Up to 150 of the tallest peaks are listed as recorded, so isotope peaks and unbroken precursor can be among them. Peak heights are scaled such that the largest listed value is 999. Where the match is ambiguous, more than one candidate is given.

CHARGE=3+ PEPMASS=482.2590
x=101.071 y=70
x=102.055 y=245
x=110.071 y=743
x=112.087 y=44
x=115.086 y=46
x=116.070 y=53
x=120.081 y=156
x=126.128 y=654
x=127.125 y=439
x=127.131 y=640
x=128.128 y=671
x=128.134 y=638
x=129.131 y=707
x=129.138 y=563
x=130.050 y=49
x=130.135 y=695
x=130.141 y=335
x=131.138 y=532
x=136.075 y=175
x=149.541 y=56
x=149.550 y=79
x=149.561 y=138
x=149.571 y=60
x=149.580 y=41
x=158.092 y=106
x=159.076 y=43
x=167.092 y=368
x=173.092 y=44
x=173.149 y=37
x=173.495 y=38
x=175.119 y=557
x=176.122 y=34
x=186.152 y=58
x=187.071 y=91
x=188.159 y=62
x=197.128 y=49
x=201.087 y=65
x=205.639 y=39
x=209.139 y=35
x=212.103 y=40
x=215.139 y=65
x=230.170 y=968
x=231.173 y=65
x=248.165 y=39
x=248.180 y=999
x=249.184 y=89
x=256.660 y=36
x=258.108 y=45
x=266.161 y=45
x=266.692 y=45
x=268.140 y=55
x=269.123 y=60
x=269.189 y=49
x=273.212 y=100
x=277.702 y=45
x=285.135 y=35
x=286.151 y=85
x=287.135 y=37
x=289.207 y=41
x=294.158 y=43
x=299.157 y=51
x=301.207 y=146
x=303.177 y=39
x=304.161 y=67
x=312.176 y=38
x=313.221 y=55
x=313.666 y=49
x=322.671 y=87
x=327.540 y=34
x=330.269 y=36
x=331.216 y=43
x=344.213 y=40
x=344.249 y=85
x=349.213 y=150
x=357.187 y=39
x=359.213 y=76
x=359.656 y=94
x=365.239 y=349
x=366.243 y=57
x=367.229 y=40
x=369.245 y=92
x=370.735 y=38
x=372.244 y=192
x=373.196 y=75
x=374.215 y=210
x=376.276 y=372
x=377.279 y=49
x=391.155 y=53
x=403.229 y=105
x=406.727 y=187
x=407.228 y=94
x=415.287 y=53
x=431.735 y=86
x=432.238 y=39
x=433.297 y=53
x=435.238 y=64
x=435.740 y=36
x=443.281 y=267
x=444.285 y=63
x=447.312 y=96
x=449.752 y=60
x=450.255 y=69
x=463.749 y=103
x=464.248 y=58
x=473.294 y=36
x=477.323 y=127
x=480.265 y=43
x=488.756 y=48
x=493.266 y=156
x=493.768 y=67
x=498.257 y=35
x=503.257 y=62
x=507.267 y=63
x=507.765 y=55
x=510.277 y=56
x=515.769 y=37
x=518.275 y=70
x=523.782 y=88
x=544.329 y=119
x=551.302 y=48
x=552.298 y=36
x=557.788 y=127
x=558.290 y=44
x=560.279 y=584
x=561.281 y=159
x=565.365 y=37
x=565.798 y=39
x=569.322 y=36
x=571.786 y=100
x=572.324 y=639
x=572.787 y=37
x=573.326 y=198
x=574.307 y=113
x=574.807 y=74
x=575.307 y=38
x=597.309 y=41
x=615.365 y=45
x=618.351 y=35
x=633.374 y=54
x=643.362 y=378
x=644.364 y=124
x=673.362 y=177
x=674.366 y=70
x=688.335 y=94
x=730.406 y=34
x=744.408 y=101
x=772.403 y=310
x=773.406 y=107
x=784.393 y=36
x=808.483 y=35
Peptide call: (+229.16)-AAAEAELGEAQR [99%]
Mods: a TMT 6/10/11-plex tag on the N-terminus
Chemical formula: C57[13C]4H102N17[15N]O22
Calculated monoisotopic mass: 1443.7521 Da
Matched intensity: 58%
Bonds covered: 11 of 11
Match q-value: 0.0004
Measured neutral mass: 1443.755 Da
Fragment ions: 175.119 = y1; 303.177 = y2; 374.215 = y3; 503.257 = y4; 560.279 = y5; 673.362 = y6; 301.207 = b1; 372.244 = b2; 443.281 = b3; 572.324 = b4; 643.362 = b5; 772.403 = b6; 158.092 = y1-NH3; 286.151 = y2-NH3; 357.187 = y3-NH3; 784.393 = y7-H2O; 273.212 = a1; 344.249 = a2; 415.287 = a3; 544.329 = a4; 615.365 = a5; 744.408 = a6; 258.108 = int(GEA); 101.071 = immonium Q; 102.055 = immonium E; 112.087 = immonium R-NH3; 230.170 = whole tag; 126.128 = reporter; 127.125 = reporter; 127.131 = reporter; 128.128 = reporter; 128.134 = reporter; 129.131 = reporter; 129.138 = reporter; 130.135 = reporter; 130.141 = reporter; 131.138 = reporter; 176.122 = y1 M+1; 231.173 = whole tag M+1; 444.285 = b3 M+1; 561.281 = y5 M+1; 573.326 = b4 M+1; 644.364 = b5 M+1; 674.366 = y6 M+1; 773.406 = b6 M+1

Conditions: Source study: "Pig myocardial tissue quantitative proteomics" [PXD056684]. Origin (species): Sus scrofa domesticus. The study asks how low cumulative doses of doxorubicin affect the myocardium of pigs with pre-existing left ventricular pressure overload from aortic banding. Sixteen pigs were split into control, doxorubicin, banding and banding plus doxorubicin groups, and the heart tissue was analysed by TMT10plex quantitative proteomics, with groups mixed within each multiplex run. Sample conditions: strain: Large White; material: myocardial tissue. Proteins were subjected to digestion with trypsin. These are HCD spectra acquired on Orbitrap Fusion.